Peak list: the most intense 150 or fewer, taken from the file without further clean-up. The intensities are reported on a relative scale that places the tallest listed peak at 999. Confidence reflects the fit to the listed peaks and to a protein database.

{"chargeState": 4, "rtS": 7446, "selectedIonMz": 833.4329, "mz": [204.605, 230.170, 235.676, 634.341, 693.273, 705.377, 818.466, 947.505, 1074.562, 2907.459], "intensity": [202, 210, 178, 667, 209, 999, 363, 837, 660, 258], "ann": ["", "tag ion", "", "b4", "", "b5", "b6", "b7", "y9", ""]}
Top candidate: (tmt)-AFADALEVIPMALAENSGLNPIQTMTEVR 60% / other 40%

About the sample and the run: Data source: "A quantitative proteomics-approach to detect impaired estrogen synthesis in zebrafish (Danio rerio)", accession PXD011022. Organism(s): Danio rerio. Recorded for this sample: material: testis; time: 21 days exposure. Cleavage enzyme: trypsin. MS/MS acquired on Q Exactive.